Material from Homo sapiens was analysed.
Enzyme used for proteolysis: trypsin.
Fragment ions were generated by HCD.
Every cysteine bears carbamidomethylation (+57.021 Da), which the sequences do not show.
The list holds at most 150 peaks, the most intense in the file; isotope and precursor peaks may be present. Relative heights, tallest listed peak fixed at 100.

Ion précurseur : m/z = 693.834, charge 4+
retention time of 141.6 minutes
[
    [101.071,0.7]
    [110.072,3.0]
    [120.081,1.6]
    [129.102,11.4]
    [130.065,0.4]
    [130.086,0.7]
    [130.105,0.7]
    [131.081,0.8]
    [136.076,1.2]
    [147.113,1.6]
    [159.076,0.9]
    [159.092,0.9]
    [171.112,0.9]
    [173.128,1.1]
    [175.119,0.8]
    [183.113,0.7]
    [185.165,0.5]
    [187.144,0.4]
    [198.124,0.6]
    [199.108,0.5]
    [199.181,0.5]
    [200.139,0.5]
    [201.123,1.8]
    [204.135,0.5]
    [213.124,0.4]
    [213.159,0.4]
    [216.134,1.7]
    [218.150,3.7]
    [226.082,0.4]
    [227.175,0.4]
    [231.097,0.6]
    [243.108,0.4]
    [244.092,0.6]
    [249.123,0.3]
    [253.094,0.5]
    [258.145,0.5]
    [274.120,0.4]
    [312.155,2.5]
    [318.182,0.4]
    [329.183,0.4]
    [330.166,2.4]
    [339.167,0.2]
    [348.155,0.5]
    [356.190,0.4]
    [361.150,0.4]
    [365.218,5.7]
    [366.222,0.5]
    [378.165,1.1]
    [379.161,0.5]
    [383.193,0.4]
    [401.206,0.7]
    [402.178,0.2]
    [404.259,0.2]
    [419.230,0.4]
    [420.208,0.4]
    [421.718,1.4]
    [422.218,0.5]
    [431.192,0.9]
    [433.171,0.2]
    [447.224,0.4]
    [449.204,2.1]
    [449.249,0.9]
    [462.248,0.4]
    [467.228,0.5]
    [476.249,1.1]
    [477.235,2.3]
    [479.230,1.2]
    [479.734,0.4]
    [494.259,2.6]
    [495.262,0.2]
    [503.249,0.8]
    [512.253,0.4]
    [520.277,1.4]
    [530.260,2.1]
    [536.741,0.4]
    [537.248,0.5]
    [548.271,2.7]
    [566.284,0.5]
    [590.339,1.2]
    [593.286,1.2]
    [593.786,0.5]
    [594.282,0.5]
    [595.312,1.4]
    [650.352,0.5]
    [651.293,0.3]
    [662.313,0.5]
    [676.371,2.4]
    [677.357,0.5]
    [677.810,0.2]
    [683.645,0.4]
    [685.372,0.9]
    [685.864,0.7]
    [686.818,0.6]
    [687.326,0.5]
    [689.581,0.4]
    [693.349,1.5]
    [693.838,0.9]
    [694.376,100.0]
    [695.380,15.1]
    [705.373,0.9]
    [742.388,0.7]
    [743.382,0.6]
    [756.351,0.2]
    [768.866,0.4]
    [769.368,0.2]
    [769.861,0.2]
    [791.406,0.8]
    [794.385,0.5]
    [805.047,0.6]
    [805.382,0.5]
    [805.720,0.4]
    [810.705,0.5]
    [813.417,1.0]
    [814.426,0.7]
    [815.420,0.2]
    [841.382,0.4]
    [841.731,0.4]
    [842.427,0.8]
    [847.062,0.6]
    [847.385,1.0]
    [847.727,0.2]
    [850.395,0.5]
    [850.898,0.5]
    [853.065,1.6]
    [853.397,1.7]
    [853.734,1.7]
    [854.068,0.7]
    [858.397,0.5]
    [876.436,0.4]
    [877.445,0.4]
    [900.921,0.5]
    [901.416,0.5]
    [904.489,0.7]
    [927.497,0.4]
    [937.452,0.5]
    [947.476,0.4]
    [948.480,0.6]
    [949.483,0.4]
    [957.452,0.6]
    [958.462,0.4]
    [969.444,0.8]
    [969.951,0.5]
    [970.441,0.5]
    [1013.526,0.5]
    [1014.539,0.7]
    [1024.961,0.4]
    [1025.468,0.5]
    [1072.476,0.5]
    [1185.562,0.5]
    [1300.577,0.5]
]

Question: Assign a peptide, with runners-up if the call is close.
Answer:
1. SKGSFSIQHTYHVDIN(+0.98)DHDWTRK (confidence 99%)

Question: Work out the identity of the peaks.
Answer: 129.102 (y1-18); 110.072 (imm. H); 216.134 (b2); 853.397 (y21^3+ isotope); 853.734 (y21^3+ 2nd isotope); 120.081 (imm. F); 147.113 (y1); 853.065 (y21^3+); 421.718 (y6^2+); 590.339 (y4); 136.076 (imm. Y); 593.286 (y9^2+); 479.230 (y7^2+); 476.249 (FSIQ internal); 705.373 (y5); 159.092 (imm. W); 969.444 (y15^2+); 842.427 (y6); 130.086 (y1-17); 854.068 (y21^3+ 3rd isotope); 101.071 (imm. Q); 130.105 (y1-18 isotope); 805.047 (y19^3+); 957.452 (y7); 198.124 (b2-18); 1185.562 (y9); 1072.476 (y8); 850.395 (y13^2+); 969.951 (y15^2+ isotope); 467.228 (y11^3+); 1300.577 (y10); 805.382 (y19^3+ isotope); 199.108 (b2-17); 901.416 (y14^2+ isotope); 850.898 (y13^2+ isotope); 900.921 (y14^2+); 593.786 (y9^2+ isotope); 537.248 (y8^2+ isotope); 1025.468 (y16-17^2+ isotope); 422.218 (y6^2+ isotope); 594.282 (y9^2+ 2nd isotope); 379.161 (GSFS internal); 794.385 (b14^2+); 768.866 (y12^2+); 841.382 (y13-18^2+); 689.581 (precursor-17^4+); 479.734 (y7^2+ isotope); 1024.961 (y16-17^2+); 958.462 (y7 isotope); 536.741 (y8^2+); 329.183 (SIQ internal); 805.720 (y19^3+ 2nd isotope); 402.178 (HTY internal); 769.368 (y12^2+ isotope); 404.259 (y3)